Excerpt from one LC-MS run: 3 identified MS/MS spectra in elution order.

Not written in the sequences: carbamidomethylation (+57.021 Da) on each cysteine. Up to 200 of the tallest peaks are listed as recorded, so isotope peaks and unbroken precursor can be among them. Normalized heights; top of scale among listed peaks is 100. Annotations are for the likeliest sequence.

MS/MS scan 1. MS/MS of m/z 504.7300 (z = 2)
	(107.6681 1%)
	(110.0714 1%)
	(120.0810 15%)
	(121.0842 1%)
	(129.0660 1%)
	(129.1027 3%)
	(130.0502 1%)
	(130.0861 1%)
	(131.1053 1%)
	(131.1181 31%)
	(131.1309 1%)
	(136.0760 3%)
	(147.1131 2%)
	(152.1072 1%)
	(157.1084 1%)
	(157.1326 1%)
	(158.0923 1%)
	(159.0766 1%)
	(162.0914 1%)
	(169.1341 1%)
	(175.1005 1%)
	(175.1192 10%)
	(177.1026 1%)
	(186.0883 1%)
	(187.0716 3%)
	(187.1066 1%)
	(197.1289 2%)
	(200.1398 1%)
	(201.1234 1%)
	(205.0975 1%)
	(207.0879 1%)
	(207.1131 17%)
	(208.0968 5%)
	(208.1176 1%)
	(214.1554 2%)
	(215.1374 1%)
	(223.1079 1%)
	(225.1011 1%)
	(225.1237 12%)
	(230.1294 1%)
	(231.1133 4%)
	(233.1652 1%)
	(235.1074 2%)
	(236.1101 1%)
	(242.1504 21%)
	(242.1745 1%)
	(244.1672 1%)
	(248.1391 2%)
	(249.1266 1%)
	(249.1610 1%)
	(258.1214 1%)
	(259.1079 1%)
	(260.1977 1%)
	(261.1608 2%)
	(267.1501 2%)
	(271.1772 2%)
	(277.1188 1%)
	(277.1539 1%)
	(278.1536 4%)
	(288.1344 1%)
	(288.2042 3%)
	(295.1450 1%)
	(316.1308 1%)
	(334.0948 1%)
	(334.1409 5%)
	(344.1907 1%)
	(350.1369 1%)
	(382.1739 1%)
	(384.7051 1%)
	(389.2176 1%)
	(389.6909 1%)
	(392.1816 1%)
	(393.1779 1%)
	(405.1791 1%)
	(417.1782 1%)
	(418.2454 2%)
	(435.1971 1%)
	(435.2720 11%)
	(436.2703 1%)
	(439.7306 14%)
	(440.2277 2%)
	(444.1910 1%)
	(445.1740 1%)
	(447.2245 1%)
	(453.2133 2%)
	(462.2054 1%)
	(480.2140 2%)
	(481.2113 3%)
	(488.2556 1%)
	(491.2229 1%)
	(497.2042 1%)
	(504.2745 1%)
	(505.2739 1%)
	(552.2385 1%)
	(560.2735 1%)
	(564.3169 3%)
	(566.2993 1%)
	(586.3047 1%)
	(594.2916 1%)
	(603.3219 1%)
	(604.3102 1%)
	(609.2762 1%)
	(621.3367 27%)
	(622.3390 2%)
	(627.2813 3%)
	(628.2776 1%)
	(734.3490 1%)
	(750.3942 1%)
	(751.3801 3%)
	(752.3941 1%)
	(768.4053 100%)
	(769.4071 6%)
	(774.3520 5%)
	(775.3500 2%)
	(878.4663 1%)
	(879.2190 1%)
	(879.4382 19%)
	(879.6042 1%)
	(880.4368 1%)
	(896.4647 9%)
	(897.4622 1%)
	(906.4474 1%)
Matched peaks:
* 147.1131 = y1 +K
* 278.1536 = y2 +M
* 393.1779 = y3 +D
* 480.2140 = y4 +S
* 627.2813 = y5 +F
* 774.3520 = y6 +F
* 235.1074 = b2 +SF
* 382.1739 = b3 +F
* 129.1027 = y1-H2O
* 130.0861 = y1-NH3
* 462.2054 = y4-H2O
* 609.2762 = y5-H2O
* 207.1131 = a2
* 120.0810 = imm. F
* 121.0842 = imm. F 13C
* 208.1176 = a2 13C
* 236.1101 = b2 13C
* 775.3500 = y6 13C
Leading candidate: SFFFSDMK [90%]
Elemental formula: C48H65N9O13S
Calculated monoisotopic mass: 1007.4423 Da
Measured neutral mass: 1007.445 Da
Likely interfering peptide: LQFGEFIR, 2+, precursor 505.28. Ions: y1 175.1192, b2 242.1504, y2 288.2042, b3 389.2176, y3 435.2720, y4 564.3169, y5 621.3367, y6 768.4053, y7 896.4647

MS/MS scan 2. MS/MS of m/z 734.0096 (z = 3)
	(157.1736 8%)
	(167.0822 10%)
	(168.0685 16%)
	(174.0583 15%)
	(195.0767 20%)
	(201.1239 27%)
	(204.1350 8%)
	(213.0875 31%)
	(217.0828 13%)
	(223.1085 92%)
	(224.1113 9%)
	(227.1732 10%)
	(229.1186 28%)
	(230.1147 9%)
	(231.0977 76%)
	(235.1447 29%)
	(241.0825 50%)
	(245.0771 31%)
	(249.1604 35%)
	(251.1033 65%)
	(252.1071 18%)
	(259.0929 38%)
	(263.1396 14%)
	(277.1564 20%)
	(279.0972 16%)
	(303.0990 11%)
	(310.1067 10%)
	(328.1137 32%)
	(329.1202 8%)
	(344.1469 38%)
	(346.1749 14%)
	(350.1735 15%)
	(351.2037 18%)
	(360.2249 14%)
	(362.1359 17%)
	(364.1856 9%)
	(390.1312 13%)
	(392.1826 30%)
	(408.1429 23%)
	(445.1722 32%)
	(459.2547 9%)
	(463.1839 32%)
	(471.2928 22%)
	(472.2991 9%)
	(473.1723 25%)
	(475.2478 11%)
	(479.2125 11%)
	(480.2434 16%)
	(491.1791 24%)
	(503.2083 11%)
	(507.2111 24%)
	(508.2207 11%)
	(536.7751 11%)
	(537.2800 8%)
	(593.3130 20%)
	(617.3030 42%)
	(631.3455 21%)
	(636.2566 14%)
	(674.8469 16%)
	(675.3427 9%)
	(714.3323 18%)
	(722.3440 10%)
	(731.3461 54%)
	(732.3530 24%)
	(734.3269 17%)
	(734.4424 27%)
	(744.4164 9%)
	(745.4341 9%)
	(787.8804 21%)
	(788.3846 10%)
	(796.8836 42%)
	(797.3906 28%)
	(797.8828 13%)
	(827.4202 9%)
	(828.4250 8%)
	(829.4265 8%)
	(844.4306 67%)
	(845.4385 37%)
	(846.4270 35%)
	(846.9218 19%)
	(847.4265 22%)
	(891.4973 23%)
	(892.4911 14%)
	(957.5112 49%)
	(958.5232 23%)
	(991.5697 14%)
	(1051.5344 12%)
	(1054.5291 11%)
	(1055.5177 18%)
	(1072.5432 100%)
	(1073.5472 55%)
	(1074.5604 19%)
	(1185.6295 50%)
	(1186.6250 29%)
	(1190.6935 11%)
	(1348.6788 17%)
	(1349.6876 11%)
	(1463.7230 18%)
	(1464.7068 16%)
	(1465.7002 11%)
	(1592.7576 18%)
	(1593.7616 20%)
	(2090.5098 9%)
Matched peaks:
* 351.2037 = y3 +GFK
* 480.2434 = y4 +E
* 617.3030 = y5 +H
* 731.3461 = y6 +N
* 844.4306 = y7 +L
* 957.5112 = y8 +I
* 1072.5432 = y9 +D
* 536.7751 = y9^2
* 1185.6295 = y10 +L
* 593.3130 = y10^2
* 1348.6788 = y11 +Y
* 674.8469 = y11^2
* 1463.7230 = y12 +D
* 1592.7576 = y13 +E
* 796.8836 = y13^2
* 846.4270 = y14^2 +V
* 259.0929 = b2 +EE
* 277.1564 = y2-NH3
* 1054.5291 = y9-H2O
* 1055.5177 = y9-NH3
* 787.8804 = y13-H2O^2
* 241.0825 = b2-H2O
* 328.1137 = b3-H2O
* 491.1791 = b4-H2O
* 231.0977 = a2
* 201.1239 = int(VE-CO)
* 217.0828 = int(ES)
* 223.1085 = int(SY-CO)
* 227.1732 = int(IL)
* 229.1186 = int(VE)
* 235.1447 = int(YV-CO)
* 245.0771 = int(ED)
* 251.1033 = int(SY)
* 252.1071 = int(NH)
* 263.1396 = int(YV)
* 279.0972 = int(DY)
* 344.1469 = int(VED)
* 350.1735 = int(SYV)
* 390.1312 = int(EDY-H2O)
* 392.1826 = int(YVE)
* 408.1429 = int(EDY)
* 479.2125 = int(ESYV)
* 507.2111 = int(YVED)
* 224.1113 = int(SY-CO) 13C
* 329.1202 = b3-H2O 13C
* 537.2800 = y9^2 13C
* 675.3427 = y11^2 13C
* 732.3530 = y6 13C
* 788.3846 = y13-H2O^2 13C
* 797.3906 = y13^2 13C
* 845.4385 = y7 13C
* 846.9218 = y14^2 13C
* 847.4265 = y14^2 13C2
* 958.5232 = y8 13C
* 1073.5472 = y9 13C
* 1186.6250 = y10 13C
* 1349.6876 = y11 13C
* 1593.7616 = y13 13C
Leading candidate: EESYVEDYLDILNHEGFK [99%]
Elemental formula: C99H142N22O35
Calculated monoisotopic mass: 2199.0008 Da
Measured neutral mass: 2199.007 Da

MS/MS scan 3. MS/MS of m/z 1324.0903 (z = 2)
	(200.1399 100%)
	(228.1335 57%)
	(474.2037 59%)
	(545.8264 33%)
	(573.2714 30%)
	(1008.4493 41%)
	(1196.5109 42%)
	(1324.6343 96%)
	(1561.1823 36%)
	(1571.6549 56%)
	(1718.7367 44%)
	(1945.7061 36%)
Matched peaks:
* 1008.4493 = y8
* 1196.5109 = y10 +GM
* 1571.6549 = y14
* 1718.7367 = y15 +F
* 228.1335 = b2 +NI
* 474.2037 = b4 +MD
* 573.2714 = b5 +V
* 200.1399 = a2
Leading candidate: NIMDVLNEFSSSNGMNENFDELK [90%]
Elemental formula: C111H171N29O42S2
Calculated monoisotopic mass: 2646.1578 Da
Measured neutral mass: 2646.166 Da

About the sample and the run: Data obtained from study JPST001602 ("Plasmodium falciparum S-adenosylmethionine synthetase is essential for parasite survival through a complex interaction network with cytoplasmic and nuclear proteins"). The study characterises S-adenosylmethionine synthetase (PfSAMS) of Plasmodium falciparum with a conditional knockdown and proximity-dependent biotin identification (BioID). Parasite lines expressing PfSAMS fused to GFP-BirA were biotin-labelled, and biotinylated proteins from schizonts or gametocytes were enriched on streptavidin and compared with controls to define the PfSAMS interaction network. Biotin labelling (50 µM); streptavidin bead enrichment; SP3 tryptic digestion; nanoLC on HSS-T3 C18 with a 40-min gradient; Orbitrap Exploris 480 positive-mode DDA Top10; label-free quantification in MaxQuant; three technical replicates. Experimental condition: organism: Plasmodium falciparum; strain: NF54; extract: streptavidin pull-down of biotinylated proteins; method: nanoLC-MS/MS Orbitrap Exploris 480 DDA positive mode. Proteolysis was carried out with trypsin. How were the ions fragmented? By HCD.